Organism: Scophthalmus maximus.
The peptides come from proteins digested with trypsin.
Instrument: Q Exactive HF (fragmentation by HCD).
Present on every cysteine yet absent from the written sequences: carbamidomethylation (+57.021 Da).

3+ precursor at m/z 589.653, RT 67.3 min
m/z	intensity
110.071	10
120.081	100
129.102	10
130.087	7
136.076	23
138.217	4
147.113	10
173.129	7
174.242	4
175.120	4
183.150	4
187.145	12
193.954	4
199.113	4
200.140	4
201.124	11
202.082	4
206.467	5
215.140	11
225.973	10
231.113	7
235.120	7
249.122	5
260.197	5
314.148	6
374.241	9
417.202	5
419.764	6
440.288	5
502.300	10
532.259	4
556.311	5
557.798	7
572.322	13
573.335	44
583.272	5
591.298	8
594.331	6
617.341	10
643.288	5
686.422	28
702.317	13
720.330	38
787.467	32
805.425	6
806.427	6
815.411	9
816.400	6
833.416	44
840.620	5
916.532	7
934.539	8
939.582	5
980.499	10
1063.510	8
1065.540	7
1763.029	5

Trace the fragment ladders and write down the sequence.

A neutral mass of 1765.937 Da follows from the precursor at m/z 589.653 with charge 3+.

y series read C-terminus first; origin at water plus a proton (19.018):
y1 147.113: +128.095 = K
y2 260.197: +113.084 = L/I
y3 374.241: +114.044 = N
y4 502.300: +128.059 = Q
y5 573.335: +71.035 = A
y6 686.422: +113.087 = L/I
y7 787.467: +101.045 = T
y8 934.539: +147.072 = F
End of the y ladder to MH+: 832.41 = residues not identified by this step

b ions in order from the N-terminus, measured from a proton (1.007):
b2 235.120: +234.113 = a gap that may be A + Y, or F + S, or H + P (this step gives no order)
b ion 720.330: +485.210 = residues not identified by this step
b ion 833.416: +113.086 = L/I

From these steps alone: <gap 234.113><gap 485.210>LFTLAQNLK. Leu and Ile weigh the same, so both are written L.

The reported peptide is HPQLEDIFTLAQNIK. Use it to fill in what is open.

- HP: calculated 234.112, observed 234.113
- QLED: calculated 485.212, observed 485.210
Total: 1765.936 Da calculated, 1765.937 Da from the precursor.

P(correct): 99%
Fragment assignments: 147.113 [y1] | 260.197 [y2] | 374.241 [y3] | 502.300 [y4] | 573.335 [y5] | 686.422 [y6] | 787.467 [y7] | 934.539 [y8] | 235.120 [b2] | 720.330 [b6] | 833.416 [b7] | 129.102 [y1-H2O] | 130.087 [y1-NH3] | 556.311 [y5-NH3] | 916.532 [y8-H2O] | 702.317 [b6-H2O] | 815.411 [b7-H2O] | 532.259 [b9-H2O^2+] | 805.425 [a7] | 187.145 [internal-TL-CO] | 215.140 [internal-TL] | 231.113 [internal-FT-H2O] | 249.122 [internal-FT] | 314.148 [internal-AQN] | 583.272 [internal-PQLED] | 110.071 [Imm-H] | 120.081 [Imm-F]